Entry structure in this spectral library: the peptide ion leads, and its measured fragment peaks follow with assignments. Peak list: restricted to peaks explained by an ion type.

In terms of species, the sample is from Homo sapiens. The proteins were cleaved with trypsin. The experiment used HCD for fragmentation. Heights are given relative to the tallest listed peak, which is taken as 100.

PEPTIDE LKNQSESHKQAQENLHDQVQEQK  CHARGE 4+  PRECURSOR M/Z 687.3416
101.071 3 immonium Q
110.071 9 immonium H
129.102 100 y1-H2O
130.086 4 y1-NH3
147.112 8 y1
225.159 3 b2-NH3
242.186 17 b2
243.108 5 int(NQ)
257.160 5 y2-H2O
258.108 3 int(QE)
258.144 7 y2-NH3
275.171 8 y2
356.228 4 b3
404.212 2 y3
506.245 6 y8²⁺
526.777 6 b9²⁺
532.272 3 y4
590.806 2 b10²⁺
608.306 4 y15³⁺
626.325 2 b11²⁺
631.340 3 y5
659.070 12 y22⁴⁺
659.321 13 y22⁴⁺ isotope
682.841 2 precursor-H2O⁴⁺
683.002 5 y17³⁺
683.085 7 precursor-NH3⁴⁺
683.336 15 b6-NH3
706.008 4 b18³⁺
739.033 3 b19³⁺
755.026 7 y19³⁺
759.400 3 y6
781.717 3 b20³⁺
783.877 4 y13²⁺
797.711 3 y20³⁺
798.047 5 y20³⁺ isotope
811.895 3 b14²⁺
835.726 37 y21³⁺
839.394 5 y14-NH3²⁺
847.906 5 y14²⁺
868.437 3 b15²⁺
874.425 9 y7
878.424 3 y22³⁺
911.953 3 y15²⁺
924.453 2 b8
1011.481 5 y8
Posterior probability: 0.99

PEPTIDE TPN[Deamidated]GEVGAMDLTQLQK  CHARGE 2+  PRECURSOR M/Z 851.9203
129.102 22 y1-H2O
130.086 12 y1-NH3
147.113 24 y1
171.113 48 a2
197.128 11 int(LT-H2O)
199.108 30 b2
201.124 9 int(EV-CO)
213.087 39 int(PN[Deamidated])
215.139 9 int(LT)
229.118 9 int(EV)
230.113 12 int(TQ)
242.150 18 int(QL)
257.161 24 y2-H2O
258.145 41 y2-NH3
270.109 28 int(PN[Deamidated]G)
275.171 26 y2
296.125 13 b3-H2O
302.098 22 int(N[Deamidated]GE)
314.135 20 b3
343.197 14 int(LTQ)
353.145 16 b4-H2O
371.156 39 b4
375.132 10 int(GAMD)
388.255 30 y3
399.151 59 int(PN[Deamidated]GE)
472.204 29 a5
482.188 23 b5-H2O
498.220 21 int(PN[Deamidated]GEV)
499.286 11 y4-NH3
500.198 67 b5
516.313 21 y4
555.244 11 int(PN[Deamidated]GEVG)
571.275 19 a6
581.255 18 b6-H2O
599.265 16 b6
617.362 35 y5
727.326 12 b8
730.444 23 y6
801.396 12 y15²⁺
801.894 14 y15²⁺ isotope
845.472 25 y7
973.392 23 b10
976.513 24 y8
1047.550 22 y9
1104.572 100 y10
1203.638 36 y11
1389.708 14 y13
1504.730 17 y14
Posterior probability: 0.99

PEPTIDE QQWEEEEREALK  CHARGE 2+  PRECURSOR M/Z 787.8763
129.102 13 y1-H2O
130.086 3 y1-NH3
147.113 11 y1
159.091 12 immonium W
239.113 8 b2-H2O
240.097 7 b2-NH3
257.125 6 b2
260.196 3 y2
316.131 2 int(WE)
331.234 2 y3
426.176 4 b3-NH3
443.203 2 b3
502.250 2 y8²⁺
616.377 3 y5
649.277 7 b10-H2O²⁺
649.766 2 b10-NH3²⁺
658.281 3 b10²⁺
659.813 4 y10²⁺
714.831 4 b11²⁺
715.331 7 y11-NH3²⁺
745.419 3 y6
778.868 47 precursor-H2O²⁺
779.365 100 precursor-NH3²⁺
874.462 3 y7
1003.500 9 y8
1132.549 7 y9
1318.632 19 y10
Posterior probability: 0.99